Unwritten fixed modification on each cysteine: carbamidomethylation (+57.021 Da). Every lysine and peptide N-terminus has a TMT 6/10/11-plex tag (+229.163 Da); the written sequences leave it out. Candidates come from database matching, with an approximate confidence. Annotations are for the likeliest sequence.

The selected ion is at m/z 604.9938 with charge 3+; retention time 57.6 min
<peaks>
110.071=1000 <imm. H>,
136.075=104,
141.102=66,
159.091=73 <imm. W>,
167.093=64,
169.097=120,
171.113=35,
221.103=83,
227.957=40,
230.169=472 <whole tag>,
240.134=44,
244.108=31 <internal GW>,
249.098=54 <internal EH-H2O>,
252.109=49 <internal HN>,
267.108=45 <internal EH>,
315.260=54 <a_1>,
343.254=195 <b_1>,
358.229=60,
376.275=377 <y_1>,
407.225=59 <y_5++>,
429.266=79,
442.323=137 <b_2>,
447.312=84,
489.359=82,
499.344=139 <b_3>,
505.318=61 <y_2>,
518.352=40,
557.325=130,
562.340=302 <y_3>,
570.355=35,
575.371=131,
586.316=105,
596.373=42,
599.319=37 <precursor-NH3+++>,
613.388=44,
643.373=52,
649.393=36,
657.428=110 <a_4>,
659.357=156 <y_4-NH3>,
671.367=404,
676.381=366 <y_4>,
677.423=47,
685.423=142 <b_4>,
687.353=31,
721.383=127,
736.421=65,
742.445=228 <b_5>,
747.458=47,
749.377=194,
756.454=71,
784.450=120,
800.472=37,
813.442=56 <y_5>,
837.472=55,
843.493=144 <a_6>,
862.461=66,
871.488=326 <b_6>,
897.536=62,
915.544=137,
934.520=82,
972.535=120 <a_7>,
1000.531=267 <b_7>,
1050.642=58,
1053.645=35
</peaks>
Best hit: LVGWGEEHNGEK
How sure: 99%
Modified residues: only the fixed ones | Elemental formula: C75[13C]8H127N19[15N]2O24 | Precursor mass error: +1.3 ppm | Protein: RE01730p (Swim, Q7JWQ7) | Observed mass: 1811.960 Da

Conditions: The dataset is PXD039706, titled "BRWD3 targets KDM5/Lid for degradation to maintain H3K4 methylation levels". Source organism: Drosophila melanogaster. Sample details: material: embryos; time: 18-24 h after egg laying; extract: anti-HA immunoprecipitation; mixed conditions: BRWD3-HA IP and Oregon-R control IP, 3 replicates each. Enzyme: trypsin. Instrument and fragmentation method: Orbitrap Fusion, HCD.